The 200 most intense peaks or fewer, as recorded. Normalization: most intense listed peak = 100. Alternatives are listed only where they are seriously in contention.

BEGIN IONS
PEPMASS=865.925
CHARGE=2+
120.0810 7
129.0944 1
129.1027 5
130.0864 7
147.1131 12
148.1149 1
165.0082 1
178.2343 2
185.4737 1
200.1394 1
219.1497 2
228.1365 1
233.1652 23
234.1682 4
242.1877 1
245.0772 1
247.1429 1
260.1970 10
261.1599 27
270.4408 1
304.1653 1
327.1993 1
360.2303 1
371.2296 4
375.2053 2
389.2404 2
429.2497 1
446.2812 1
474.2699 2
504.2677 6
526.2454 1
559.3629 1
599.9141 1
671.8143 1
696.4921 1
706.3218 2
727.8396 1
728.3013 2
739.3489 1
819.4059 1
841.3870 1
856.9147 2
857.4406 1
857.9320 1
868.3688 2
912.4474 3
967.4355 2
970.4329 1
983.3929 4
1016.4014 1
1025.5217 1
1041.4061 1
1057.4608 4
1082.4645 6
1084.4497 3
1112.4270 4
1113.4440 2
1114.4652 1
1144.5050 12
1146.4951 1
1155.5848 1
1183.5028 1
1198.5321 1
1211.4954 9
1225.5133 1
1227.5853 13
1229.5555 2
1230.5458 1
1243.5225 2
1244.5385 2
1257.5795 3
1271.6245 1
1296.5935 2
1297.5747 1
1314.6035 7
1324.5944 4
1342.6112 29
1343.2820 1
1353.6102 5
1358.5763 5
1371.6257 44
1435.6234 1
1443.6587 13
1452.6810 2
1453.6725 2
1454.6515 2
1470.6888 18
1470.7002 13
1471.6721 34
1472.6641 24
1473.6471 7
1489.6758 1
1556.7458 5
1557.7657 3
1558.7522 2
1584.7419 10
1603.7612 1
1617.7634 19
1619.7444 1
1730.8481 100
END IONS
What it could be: {"IFVGGLSSEISDDEIK + a sodium ion in place of a proton (+21.982 Da) (site open)": 0.90}
Explained peaks:
- 147.1131: y1
- 260.1970: y2
- 389.2404: y3
- 504.2677: y4
- 706.3218: y6
- 819.4059: y7
- 970.4329: y8
- 1057.4608: y9
- 1144.5050: y10
- 1257.5795: y11
- 1314.6035: y12
- 1371.6257: y13
- 1470.6888: y14
- 1617.7634: y15
- 261.1599: b2
- 360.2303: b3
- 474.2699: b5
- 912.4474: b9
- 1025.5217: b10
- 1227.5853: b12
- 1342.6112: b13
- 1471.6721: b14
- 1584.7419: b15
- 129.1027: y1-H2O
- 130.0864: y1-NH3
- 242.1877: y2-H2O
- 371.2296: y3-H2O
- 1296.5935: y12-H2O
- 1297.5747: y12-NH3
- 1353.6102: y13-H2O
- 1452.6810: y14-H2O
- 1324.5944: b13-H2O
- 233.1652: a2
- 1443.6587: a14
- 1556.7458: a15
- 856.9147: precursor-H2O^2
- 1730.8481: precursor
- 219.1497: int(FV-CO)
- 228.1365: int(GGL)
- 245.0772: int(DE)
- 247.1429: int(FV)
- 304.1653: int(FVG)
- 120.0810: immonium F
- 148.1149: y1 M+1
- 234.1682: a2 M+1
- 1453.6725: y14-H2O M+1
- 1472.6641: b14 M+1

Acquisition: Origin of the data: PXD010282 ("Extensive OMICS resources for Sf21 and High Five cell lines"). Organisms in this study: Spodoptera frugiperda and Trichoplusia ni. The proteins had been digested by trypsin. Processing: isotope clusters collapsed and converted to charge 1; other peaks left as measured.